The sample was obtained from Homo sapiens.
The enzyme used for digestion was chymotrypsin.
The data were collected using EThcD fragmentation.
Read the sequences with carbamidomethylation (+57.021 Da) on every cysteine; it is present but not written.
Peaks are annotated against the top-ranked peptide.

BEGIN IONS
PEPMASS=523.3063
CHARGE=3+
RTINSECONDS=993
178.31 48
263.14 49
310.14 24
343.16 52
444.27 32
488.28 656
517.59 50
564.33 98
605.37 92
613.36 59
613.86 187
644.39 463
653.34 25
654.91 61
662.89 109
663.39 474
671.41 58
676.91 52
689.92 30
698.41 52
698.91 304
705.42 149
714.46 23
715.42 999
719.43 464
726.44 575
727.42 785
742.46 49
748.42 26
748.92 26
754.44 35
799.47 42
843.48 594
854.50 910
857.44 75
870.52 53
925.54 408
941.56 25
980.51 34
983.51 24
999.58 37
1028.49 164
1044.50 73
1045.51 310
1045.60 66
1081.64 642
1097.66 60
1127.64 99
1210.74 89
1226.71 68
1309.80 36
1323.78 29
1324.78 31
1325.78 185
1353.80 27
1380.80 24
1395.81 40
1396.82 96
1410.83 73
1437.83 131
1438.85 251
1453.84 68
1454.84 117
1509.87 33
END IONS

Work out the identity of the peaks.
742.46: y7
870.52: y8
941.56: y9
1097.66: y10
726.44: z7
854.50: z8
925.54: z9
1081.64: z10
605.37: z11^2+
654.91: z12^2+
719.43: z13^2+
343.16: b3
488.28: c4
644.39: c5
715.42: c6
843.48: c7
999.58: c8
1127.64: c9
564.33: c9^2+
1226.71: c10
613.86: c10^2+
1325.78: c11
663.39: c11^2+
1396.82: c12
698.91: c12^2+
1210.74: z11+1
1309.80: z12+1
1438.85: z13+1
1395.81: c12-1

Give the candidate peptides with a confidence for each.
- NEVKRAQRQVVAGL 99%

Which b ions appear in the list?
b3.